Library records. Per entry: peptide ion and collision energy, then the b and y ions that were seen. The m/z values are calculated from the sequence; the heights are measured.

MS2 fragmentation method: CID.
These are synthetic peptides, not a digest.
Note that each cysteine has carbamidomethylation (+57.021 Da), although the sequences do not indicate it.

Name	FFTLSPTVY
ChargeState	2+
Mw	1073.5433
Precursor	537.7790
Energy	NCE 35
• 182.08,490 = y1
• 281.15,120 = y2
• 295.14,40 = b2
• 382.20,30 = y3
• 396.19,30 = b3
• 479.25,519 = y4
• 509.28,350 = b4
• 566.28,280 = y5
• 596.31,450 = b5
• 679.37,20 = y6
• 693.36,10 = b6
• 780.41,90 = y7
• 794.41,80 = b7
• 893.48,999 = b8

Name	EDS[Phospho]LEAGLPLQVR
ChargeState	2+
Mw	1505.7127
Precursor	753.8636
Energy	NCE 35
• 245.08,20 = b2
• 274.19,30 = y2
• 363.24,20 = y6++
• 391.75,20 = y7++
• 402.25,50 = y3
• 427.27,30 = y8++
• 491.79,20 = y9++
• 515.33,30 = y4
• 525.16,40 = b4
• 548.33,20 = y10++
• 612.38,999 = y5
• 654.20,70 = b5
• 689.34,110 = y12++
• 725.24,969 = b6
• 782.26,300 = b7
• 853.53,230 = y8
• 895.34,110 = b8
• 982.57,90 = y9
• 992.40,20 = b9
• 1105.48,20 = b10
• 1233.54,20 = b11
• 1262.65,20 = y11
• 1332.61,10 = b12

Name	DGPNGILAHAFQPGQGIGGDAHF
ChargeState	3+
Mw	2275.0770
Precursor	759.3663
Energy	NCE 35
• 303.15,30 = y2
• 374.18,80 = y3
• 384.15,20 = b4
• 438.22,40 = b9++
• 451.21,40 = y9++
• 489.21,20 = y4
• 528.25,999 = y11++
• 546.23,100 = y5
• 547.27,90 = b11++
• 554.26,70 = b6
• 592.28,120 = y12++
• 603.25,480 = y6
• 611.30,340 = b12++
• 659.83,50 = b13++
• 665.81,20 = y13++
• 667.34,40 = b7
• 688.34,80 = b14++
• 701.33,20 = y14++
• 716.34,110 = y7
• 738.38,40 = b8
• 769.86,50 = y15++
• 773.36,340 = y8
• 780.88,160 = b16++
• 805.38,130 = y16++
• 837.42,310 = b17++
• 861.92,330 = y17++
• 865.93,100 = b18++
• 875.44,30 = b9
• 901.42,30 = y9
• 918.46,100 = y18++
• 946.47,130 = b10
• 951.96,70 = b20++
• 958.44,70 = y10
• 987.48,20 = b21++
• 1004.00,40 = y20++
• 1055.49,869 = y11
• 1093.54,150 = b11
• 1183.55,20 = y12
• 1221.60,579 = b12

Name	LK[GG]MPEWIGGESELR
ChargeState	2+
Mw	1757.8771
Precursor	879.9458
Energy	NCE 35
• 288.20,30 = y2
• 356.23,120 = b2
• 374.19,50 = y7++
• 417.25,10 = y3
• 487.27,500 = b3
• 504.28,70 = y4
• 584.32,10 = b4
• 588.29,10 = y10++
• 628.31,30 = b10++
• 633.32,30 = y5
• 636.81,30 = y11++
• 671.83,20 = b11++
• 690.34,70 = y6
• 702.33,130 = y12++
• 713.37,60 = b5
• 736.35,20 = b12++
• 747.36,430 = y7
• 792.89,20 = b13++
• 823.40,190 = y13++
• 860.45,180 = y8
• 899.44,80 = b6
• 1012.53,230 = b7
• 1046.53,170 = y9
• 1069.55,50 = b8
• 1126.57,20 = b9
• 1175.57,20 = y10
• 1255.61,50 = b10
• 1272.62,999 = y11
• 1342.65,10 = b11
• 1403.66,450 = y12
• 1471.69,30 = b12
• 1584.77,30 = b13

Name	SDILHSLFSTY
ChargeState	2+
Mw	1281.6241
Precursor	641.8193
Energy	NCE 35
• 182.08,40 = y1
• 283.13,280 = y2
• 283.65,20 = b5++
• 316.15,40 = b3
• 370.16,260 = y3
• 429.23,20 = b4
• 457.24,30 = b8++
• 500.76,20 = b9++
• 517.23,230 = y4
• 540.79,100 = y9++
• 551.28,360 = b10++
• 566.29,80 = b5
• 598.30,40 = y10++
• 630.31,20 = y5
• 653.33,20 = b6
• 717.35,40 = y6
• 766.41,310 = b7
• 854.40,60 = y7
• 913.48,999 = b8
• 967.49,50 = y8
• 1000.51,330 = b9
• 1080.57,20 = y9
• 1101.56,210 = b10

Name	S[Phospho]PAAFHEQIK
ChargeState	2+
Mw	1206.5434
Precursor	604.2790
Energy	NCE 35
• 265.06,20 = b2
• 327.68,20 = y5++
• 336.10,60 = b3
• 388.26,20 = y3
• 401.22,30 = y6++
• 407.13,20 = b4
• 436.73,100 = y7++
• 472.25,779 = y8++
• 517.30,50 = y4
• 520.78,999 = y9++
• 554.20,30 = b5
• 654.36,100 = y5
• 691.26,20 = b6
• 801.43,170 = y6
• 820.30,10 = b7
• 872.46,250 = y7
• 943.50,10 = y8
• 1061.45,50 = b9

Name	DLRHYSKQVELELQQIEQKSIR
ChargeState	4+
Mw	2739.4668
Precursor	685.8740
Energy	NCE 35
• 211.13,10 = y5+++
• 229.12,10 = b2
• 252.17,10 = y4++
• 288.20,30 = y2
• 316.20,20 = y5++
• 343.17,20 = b5++
• 375.24,90 = y3
• 376.54,20 = b9+++
• 380.72,20 = y6++
• 385.22,50 = b3
• 386.69,30 = b6++
• 414.91,10 = y10+++
• 437.26,30 = y7++
• 450.74,160 = b7++
• 457.25,130 = b11+++
• 457.92,20 = y11+++
• 500.26,40 = b12+++
• 501.29,30 = y8++
• 503.33,90 = y4
• 514.77,180 = b8++
• 522.28,70 = b4
• 537.95,20 = b13+++
• 538.63,30 = y13+++
• 564.30,180 = b9++
• 565.32,50 = y9++
• 571.66,90 = y14+++
• 580.64,90 = b14+++
• 614.34,110 = y15+++
• 621.86,200 = y10++
• 623.33,100 = b15+++
• 628.82,130 = b10++
• 631.39,120 = y5
• 657.04,999 = y16+++
• 661.02,50 = b16+++
• 704.04,40 = b17+++
• 740.41,100 = y18+++
• 742.93,270 = y12++
• 746.72,30 = b18+++
• 749.89,120 = b12++
• 760.43,290 = y6
• 772.37,130 = b6
• 786.09,150 = y19+++
• 789.42,80 = b19+++
• 806.43,140 = b13++
• 807.45,380 = y13++
• 818.43,50 = b20+++
• 838.13,60 = y20+++
• 856.13,70 = b21+++
• 856.98,539 = y14++
• 870.46,140 = b14++
• 873.52,140 = y7
• 875.82,30 = y21+++
• 900.47,210 = b7
• 921.01,330 = y15++
• 934.49,190 = b15++
• 985.06,60 = y16++
• 991.03,40 = b16++
• 1001.57,80 = y8
• 1028.53,50 = b8
• 1055.55,40 = b17++
• 1119.58,30 = b18++
• 1129.63,30 = y9

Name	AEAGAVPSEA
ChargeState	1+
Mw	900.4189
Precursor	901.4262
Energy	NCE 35
• 272.12,20 = b3
• 306.13,20 = y3
• 329.15,10 = b4
• 400.18,60 = b5
• 403.18,999 = y4
• 499.25,659 = b6
• 502.25,120 = y5
• 596.30,20 = b7
• 630.31,30 = y7
• 683.34,30 = b8
• 701.35,90 = y8
• 812.38,350 = b9

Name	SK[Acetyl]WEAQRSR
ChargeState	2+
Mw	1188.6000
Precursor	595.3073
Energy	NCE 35
• 175.12,90 = y1
• 258.14,999 = b2
• 262.15,250 = y2
• 273.66,10 = y4++
• 287.14,20 = b4++
• 309.18,310 = y5++
• 322.66,20 = b5++
• 373.70,50 = y6++
• 386.68,140 = b6++
• 418.25,90 = y3
• 444.22,809 = b3
• 464.74,90 = b7++
• 466.74,559 = y7++
• 508.25,50 = b8++
• 546.31,170 = y4
• 551.79,190 = y8++
• 573.27,579 = b4
• 617.35,689 = y5
• 644.30,90 = b5
• 746.39,120 = y6
• 772.36,60 = b6
• 928.46,410 = b7
• 932.47,230 = y7
• 1015.50,440 = b8

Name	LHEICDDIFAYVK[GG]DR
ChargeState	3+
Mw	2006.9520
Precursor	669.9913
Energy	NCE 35
• 251.15,90 = b2
• 266.65,10 = y3++
• 290.15,90 = y2
• 316.18,40 = y4++
• 380.19,40 = b3
• 397.71,170 = y5++
• 433.23,60 = y6++
• 442.18,80 = b7++
• 493.28,30 = b4
• 498.73,130 = b8++
• 506.76,200 = y7++
• 532.28,999 = y3
• 563.31,50 = y8++
• 572.26,180 = b9++
• 607.78,260 = b10++
• 620.82,30 = y9++
• 631.35,579 = y4
• 653.31,70 = b5
• 689.31,100 = b11++
• 738.85,130 = b12++
• 758.35,50 = y11++
• 768.33,50 = b6
• 794.42,629 = y5
• 814.89,40 = y12++
• 859.91,110 = b13++
• 865.45,360 = y6
• 879.41,180 = y13++
• 883.36,210 = b7
• 917.43,170 = b14++
• 947.94,30 = y14++
• 996.45,370 = b8
• 1012.52,210 = y7
• 1125.61,20 = y8
• 1143.51,100 = b9
• 1214.55,90 = b10
• 1377.61,40 = b11

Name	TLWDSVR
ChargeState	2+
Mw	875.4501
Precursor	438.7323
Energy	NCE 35
• 215.14,290 = b2
• 331.67,60 = y5++
• 361.22,20 = y3
• 388.21,10 = y6++
• 401.22,40 = b3
• 476.25,80 = y4
• 662.33,999 = y5

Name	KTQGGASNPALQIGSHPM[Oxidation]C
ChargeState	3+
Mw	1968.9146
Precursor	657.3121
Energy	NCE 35
• 326.08,20 = y2
• 358.21,20 = b3
• 409.17,50 = y7++
• 421.21,40 = b9++
• 423.14,170 = y3
• 456.73,110 = b10++
• 472.25,20 = b5
• 473.20,70 = y8++
• 513.27,270 = b11++
• 529.74,120 = y9++
• 543.29,40 = b6
• 560.20,190 = y4
• 565.26,20 = y10++
• 577.30,470 = b12++
• 613.79,100 = y11++
• 630.32,60 = b7
• 633.84,999 = b13++
• 647.23,200 = y5
• 662.35,20 = b14++
• 670.81,20 = y12++
• 704.25,799 = y6
• 714.32,20 = y13++
• 744.36,90 = b8
• 749.84,30 = y14++
• 774.40,450 = b16++
• 778.35,20 = y15++
• 806.86,50 = y16++
• 817.33,250 = y7
• 822.93,20 = b17++
• 841.42,160 = b9
• 896.44,669 = b18++
• 912.45,140 = b10
• 921.42,280 = y18++
• 945.39,180 = y8
• 1025.54,80 = b11
• 1058.48,70 = y9
• 1153.60,20 = b12

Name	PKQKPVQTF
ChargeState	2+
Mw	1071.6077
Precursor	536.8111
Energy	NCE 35
• 166.09,121 = y1
• 226.15,333 = b2
• 241.66,20 = b4++
• 267.13,202 = y2
• 339.72,30 = b6++
• 354.21,272 = b3
• 360.21,20 = y6++
• 395.19,212 = y3
• 403.75,202 = b7++
• 424.24,101 = y7++
• 454.27,999 = b8++
• 482.31,616 = b4
• 488.28,555 = y8++
• 494.26,151 = y4
• 579.36,20 = b5
• 591.31,585 = y5
• 678.43,202 = b6
• 719.41,262 = y6
• 806.49,424 = b7
• 847.47,474 = y7
• 907.54,10 = b8
• 975.56,20 = y8